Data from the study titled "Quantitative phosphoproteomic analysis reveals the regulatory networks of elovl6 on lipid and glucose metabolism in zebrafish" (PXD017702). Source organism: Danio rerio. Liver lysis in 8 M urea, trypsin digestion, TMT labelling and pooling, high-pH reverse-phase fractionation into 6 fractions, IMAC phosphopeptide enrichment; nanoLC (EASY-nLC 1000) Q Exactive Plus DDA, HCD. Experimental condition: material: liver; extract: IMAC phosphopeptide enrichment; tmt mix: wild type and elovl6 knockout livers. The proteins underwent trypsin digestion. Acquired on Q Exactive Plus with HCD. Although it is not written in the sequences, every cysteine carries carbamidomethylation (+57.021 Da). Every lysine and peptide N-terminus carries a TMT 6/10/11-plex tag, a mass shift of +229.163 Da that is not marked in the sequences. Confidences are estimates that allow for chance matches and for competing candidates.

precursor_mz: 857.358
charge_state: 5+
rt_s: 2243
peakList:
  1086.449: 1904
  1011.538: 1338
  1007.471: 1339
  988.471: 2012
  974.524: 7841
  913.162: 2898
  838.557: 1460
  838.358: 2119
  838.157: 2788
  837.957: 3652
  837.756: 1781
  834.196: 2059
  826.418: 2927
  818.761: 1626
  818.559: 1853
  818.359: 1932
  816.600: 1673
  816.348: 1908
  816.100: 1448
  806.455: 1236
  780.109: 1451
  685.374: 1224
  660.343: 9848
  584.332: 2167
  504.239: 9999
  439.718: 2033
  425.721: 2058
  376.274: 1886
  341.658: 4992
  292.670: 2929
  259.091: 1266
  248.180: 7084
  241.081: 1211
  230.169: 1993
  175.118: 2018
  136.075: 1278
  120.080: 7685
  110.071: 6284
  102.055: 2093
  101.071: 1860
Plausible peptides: {"ERS[+79.9663]PVEPPLMEEEQHEEMGYQHGYS[+79.9663]PS[+79.9663]PPQYR": "uncertain, 50%", "ERS[+79.9663]PVEPPLMEEEQHEEMGYQHGY[+79.9663]SPS[+79.9663]PPQYR": "outside chance, 5%"}
Labelled peaks (best match):
101.071	Imm-Q
102.055	Imm-E
110.071	Imm-H
136.075	Imm-Y
175.118	y1+
230.169	intact tag
241.081	internal-EE-H2O
259.091	internal-EE
292.670	b3-H3PO4++
341.658	b3++
439.718	b5++
504.239	b6++
584.332	b3-H3PO4+
660.343	y5+
826.418	y7-H3PO4+
837.756	precursor-H3PO4^5
837.957	precursor-H3PO4^5 isotope
838.157	precursor-H3PO4^5 2nd isotope
838.358	precursor-H3PO4^5 3rd isotope
1007.471	b6+